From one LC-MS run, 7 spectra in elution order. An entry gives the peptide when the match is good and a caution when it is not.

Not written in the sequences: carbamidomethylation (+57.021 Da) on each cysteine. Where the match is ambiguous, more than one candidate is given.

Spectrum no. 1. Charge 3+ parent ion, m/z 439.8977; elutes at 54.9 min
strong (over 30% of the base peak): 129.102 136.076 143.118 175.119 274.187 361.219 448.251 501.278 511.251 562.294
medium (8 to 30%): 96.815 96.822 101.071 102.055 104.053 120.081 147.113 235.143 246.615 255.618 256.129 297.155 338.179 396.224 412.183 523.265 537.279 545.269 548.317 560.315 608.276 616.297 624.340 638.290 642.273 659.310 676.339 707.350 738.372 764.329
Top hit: EGKVDLNNSSVR (confidence 99%)
Theoretical neutral mass: 1316.6684 Da | Mass error: +2.1 ppm | Explained intensity: 56% | Bond coverage: 6 of 11 | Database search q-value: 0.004 | Stretches of unproven order: E1-L6
Fragment matches:
175.12,y1 +R
274.19,y2 +V
361.22,y3 +S
448.25,y4 +S
562.29,y5 +N
676.34,y6 +N
545.27,y5-NH3
659.31,y6-NH3
297.16,b3-H2O
396.22,b4-H2O
511.25,b5-H2O
256.13,b5-H2O++
624.34,b6-H2O
738.37,b7-H2O
102.06,a1

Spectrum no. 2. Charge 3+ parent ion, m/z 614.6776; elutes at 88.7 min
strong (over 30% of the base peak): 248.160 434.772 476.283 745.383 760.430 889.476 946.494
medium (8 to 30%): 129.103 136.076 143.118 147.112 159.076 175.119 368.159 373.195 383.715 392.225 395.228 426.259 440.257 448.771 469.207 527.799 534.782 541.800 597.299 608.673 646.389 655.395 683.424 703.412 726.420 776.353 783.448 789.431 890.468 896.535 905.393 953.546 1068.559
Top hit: RKLEQAGLGEGGGITTVR (confidence 99%)
Theoretical neutral mass: 1841.0119 Da | Mass error: -0.5 ppm | Explained intensity: 56% | Bond coverage: 10 of 17 | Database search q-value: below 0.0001 | Stretches of unproven order: R1-Q5, G13-I14, T15-V17
Fragment matches:
175.12,y1 +R
476.28,y4 +TTV
646.39,y6 +GI
703.41,y7 +G
760.43,y8 +G
889.48,y9 +E
946.49,y10 +G
655.40,b5
726.42,b6 +A
783.45,b7 +G
392.23,b7++
896.54,b8 +L
448.77,b8++
953.55,b9 +G
541.80,b10++ +E
383.72,b7-NH3++
440.26,b8-NH3++
608.67,parent-H2O+++

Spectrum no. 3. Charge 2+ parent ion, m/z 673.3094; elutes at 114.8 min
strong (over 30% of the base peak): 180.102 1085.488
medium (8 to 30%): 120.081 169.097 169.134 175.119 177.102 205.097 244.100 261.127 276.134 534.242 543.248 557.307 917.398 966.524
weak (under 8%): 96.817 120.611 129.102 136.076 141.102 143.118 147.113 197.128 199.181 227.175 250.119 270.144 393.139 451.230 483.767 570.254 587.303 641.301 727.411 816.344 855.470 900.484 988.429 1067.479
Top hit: LM[Oxidation]PATSYDFER (confidence 99%)
Theoretical neutral mass: 1344.6020 Da | Mass error: +1.7 ppm | Explained intensity: 49% | Bond coverage: 6 of 10 | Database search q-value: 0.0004 | Stretches of unproven order: L1-M2, S6-D8, F9-E10
Fragment matches:
175.12,y1 +R
451.23,y3 +FE
816.34,y6 +SYD
917.40,y7 +T
988.43,y8 +A
1085.49,y9 +P
543.25,y9++
261.13,b2 +LM[Oxidation]
1067.48,y9-H2O
534.24,y9-H2O++
197.13,b2-CH4SO
141.10,int. PA-CO
169.10,int. PA
270.14,int. PAT
120.08,imm. F
136.08,imm. Y

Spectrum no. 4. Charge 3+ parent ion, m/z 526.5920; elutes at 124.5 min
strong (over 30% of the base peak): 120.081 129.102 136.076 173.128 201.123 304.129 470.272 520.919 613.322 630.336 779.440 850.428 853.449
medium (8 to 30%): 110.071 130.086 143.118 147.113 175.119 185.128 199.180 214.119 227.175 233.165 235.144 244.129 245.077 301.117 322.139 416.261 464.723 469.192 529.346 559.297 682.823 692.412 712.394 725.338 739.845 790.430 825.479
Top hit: VNDATSHPFFLSDK (confidence 90%)
Theoretical neutral mass: 1576.7522 Da | Mass error: +1.3 ppm | Explained intensity: 25% | Bond coverage: 4 of 13 | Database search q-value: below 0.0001 | Stretches of unproven order: D3-H7, P8-D13
Fragment matches:
147.11,y1 +K
853.45,y7
682.82,y12++
739.85,y13++ +N
214.12,b2 +VN
129.10,y1-H2O
130.09,y1-NH3
244.13,y2-H2O
520.92,parent-NH3+++
110.07,imm. H
120.08,imm. F

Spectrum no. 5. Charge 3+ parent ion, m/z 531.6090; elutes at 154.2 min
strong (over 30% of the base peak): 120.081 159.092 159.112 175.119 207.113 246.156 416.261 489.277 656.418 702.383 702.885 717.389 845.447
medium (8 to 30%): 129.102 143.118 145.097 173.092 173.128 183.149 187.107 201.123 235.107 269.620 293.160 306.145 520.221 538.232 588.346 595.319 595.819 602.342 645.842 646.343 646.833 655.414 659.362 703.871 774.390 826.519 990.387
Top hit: TAAFM[Oxidation]PLQEVSINR (confidence 99%)
Theoretical neutral mass: 1591.8028 Da | Mass error: +1.5 ppm | Explained intensity: 29% | Bond coverage: 7 of 13 | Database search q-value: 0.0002 | Stretches of unproven order: T1-A2, A3-M5, P6-L7, S11-N13
Fragment matches:
175.12,y1 +R
489.28,y4 +SIN
588.35,y5 +V
717.39,y6 +E
845.45,y7 +Q
173.09,b2 +TA
538.23,b5 +AFM[Oxidation]
520.22,b5-H2O
145.10,a2
120.08,imm. F

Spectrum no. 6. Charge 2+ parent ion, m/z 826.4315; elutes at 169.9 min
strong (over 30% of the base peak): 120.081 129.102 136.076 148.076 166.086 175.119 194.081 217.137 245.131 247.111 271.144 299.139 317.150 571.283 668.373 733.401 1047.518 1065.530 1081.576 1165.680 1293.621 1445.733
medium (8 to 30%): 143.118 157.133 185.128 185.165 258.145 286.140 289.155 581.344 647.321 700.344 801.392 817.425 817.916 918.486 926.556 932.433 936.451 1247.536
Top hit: ADRLDFQQLSFGVR (confidence 60%); else something else (confidence 40%)
Fragment matches:
175.12,y1 +R
1081.58,y9
733.40,y12++ +RLD
571.28,b5
700.34,b6-H2O
817.43,parent-H2O++
817.92,parent-NH3++
120.08,imm. F

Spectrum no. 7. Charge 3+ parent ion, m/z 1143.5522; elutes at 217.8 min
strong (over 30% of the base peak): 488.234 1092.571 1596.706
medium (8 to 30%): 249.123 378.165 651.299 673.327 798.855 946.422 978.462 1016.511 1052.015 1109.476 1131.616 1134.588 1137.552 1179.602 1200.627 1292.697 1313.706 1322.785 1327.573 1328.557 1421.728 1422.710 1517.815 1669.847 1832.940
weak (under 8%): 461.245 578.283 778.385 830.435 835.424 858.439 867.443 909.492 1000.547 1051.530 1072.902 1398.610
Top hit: LKEAGPSFAVEALGFSEVPTAGDEFEVYPDEK (confidence 90%)
Theoretical neutral mass: 3427.6347 Da | Mass error: +0.0 ppm | Explained intensity: 49% | Bond coverage: 12 of 31 | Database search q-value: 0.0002 | Stretches of unproven order: L1-F8, A9-V10, E11-A12, G14-F15, S16-E17, P19-T20, G22-D23, E24-V27, P29-K32
Fragment matches:
488.23,y4
651.30,y5 +Y
1327.57,y11
1398.61,y12 +A
1596.71,y14 +PT
798.86,y14++
830.44,b8
1000.55,b10 +AV
1200.63,b12 +EA
1313.71,b13 +L
1517.82,b15 +GF
867.44,b17++ +SE
1832.94,b18 +V
1051.53,b21++ +PTA
1137.55,b23++ +GD
858.44,b17-H2O++

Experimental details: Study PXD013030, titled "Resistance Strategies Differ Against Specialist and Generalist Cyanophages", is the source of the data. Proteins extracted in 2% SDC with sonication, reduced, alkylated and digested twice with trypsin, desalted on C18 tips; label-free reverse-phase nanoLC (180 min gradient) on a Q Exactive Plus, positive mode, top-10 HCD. Sample conditions: organism: Synechococcus; treatment: uninfected. Digestion enzyme: trypsin. For these spectra the fragmentation method was HCD.